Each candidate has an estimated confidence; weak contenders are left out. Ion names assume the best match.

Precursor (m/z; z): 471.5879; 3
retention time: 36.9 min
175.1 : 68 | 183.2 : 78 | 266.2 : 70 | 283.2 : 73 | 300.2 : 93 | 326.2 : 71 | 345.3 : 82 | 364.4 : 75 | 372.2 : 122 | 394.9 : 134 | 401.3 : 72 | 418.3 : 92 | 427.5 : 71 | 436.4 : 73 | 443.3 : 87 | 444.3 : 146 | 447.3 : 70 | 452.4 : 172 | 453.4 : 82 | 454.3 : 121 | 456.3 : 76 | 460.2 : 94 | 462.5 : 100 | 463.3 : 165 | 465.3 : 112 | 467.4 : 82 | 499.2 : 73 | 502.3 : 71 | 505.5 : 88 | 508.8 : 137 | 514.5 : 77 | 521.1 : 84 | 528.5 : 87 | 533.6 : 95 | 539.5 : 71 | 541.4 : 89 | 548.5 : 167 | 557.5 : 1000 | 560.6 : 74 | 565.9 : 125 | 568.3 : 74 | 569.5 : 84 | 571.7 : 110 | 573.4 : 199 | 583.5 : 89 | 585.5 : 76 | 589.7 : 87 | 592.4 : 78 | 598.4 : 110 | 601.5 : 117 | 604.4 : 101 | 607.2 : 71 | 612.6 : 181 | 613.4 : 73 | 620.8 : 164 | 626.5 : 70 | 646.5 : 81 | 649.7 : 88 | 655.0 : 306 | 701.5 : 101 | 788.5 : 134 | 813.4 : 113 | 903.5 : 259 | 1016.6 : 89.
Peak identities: 175.1 -> y1+, 283.2 -> b3-NH3+, 300.2 -> b3+, 345.3 -> y3+, 372.2 -> y10+++, 394.9 -> y7++, 444.3 -> y4+, 452.4 -> y8++, 508.8 -> y9++, 548.5 -> y10-H2O++, 557.5 -> y10++, 573.4 -> y5+, 701.5 -> y6+, 788.5 -> y7+, 903.5 -> y8+, 1016.6 -> y9+
Peptide matches: {"NGQPLDSKEVAVR": "99%"}
Modified residues: none | Formula: C59H101N19O21 | Monoisotopic mass: 1411.7419 Da | Mass error: -0.1 ppm | Protein: Myosin-binding protein C, cardiac-type (MYBPC3, A0ABM5F9V1) | Residues: 1025-1037 | Measured neutral mass: 1411.742 Da | Order not shown by the fragments: N1-Q3, A11-V12

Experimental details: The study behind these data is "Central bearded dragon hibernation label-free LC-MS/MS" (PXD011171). The sample comes from Pogona vitticeps. The peptides come from proteins digested with trypsin. Instrument of acquisition: Orbitrap Fusion Lumos. MS2 resolution: low (0.5 m/z tolerance).